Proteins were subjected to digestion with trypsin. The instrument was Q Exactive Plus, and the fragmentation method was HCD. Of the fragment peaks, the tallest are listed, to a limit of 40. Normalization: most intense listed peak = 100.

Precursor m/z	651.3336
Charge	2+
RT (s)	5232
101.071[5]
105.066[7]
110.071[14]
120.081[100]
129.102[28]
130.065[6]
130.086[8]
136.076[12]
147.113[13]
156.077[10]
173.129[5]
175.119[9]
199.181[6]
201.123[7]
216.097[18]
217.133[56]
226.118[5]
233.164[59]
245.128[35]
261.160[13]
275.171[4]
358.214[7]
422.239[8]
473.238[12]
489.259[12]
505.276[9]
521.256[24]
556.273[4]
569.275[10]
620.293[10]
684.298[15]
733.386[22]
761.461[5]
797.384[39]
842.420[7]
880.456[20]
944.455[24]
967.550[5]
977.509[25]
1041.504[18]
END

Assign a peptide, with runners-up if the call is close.
FLPFLDM(ox)FQK (confidence 0.99)

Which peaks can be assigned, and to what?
{"immonium Q": 101.07, "immonium F": 120.08, "y1-H2O+": 129.10, "y1-NH3+": 130.09, "y1+": 147.11, "PF-CO internal": 217.13, "a2+": 233.16, "PF internal": 245.13, "b2+": 261.16, "y2+": 275.17, "b3+": 358.21, "y3+": 422.24, "PFLD internal": 473.24, "y8-CH4SO++": 489.26, "b4+": 505.28, "y8++": 521.26, "y4+": 569.28, "y5+": 684.30, "b6+": 733.39, "y6+": 797.38, "y7-CH4SO+": 880.46, "y7+": 944.46, "y8-CH4SO+": 977.51, "y8+": 1041.50}

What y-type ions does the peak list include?
y1, y2, y3, y4, y5, y6, y7 and y8.

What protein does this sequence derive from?
VPS35 endosomal protein-sorting factor-like (VPS35L, Q7Z3J2), residues 569 to 578.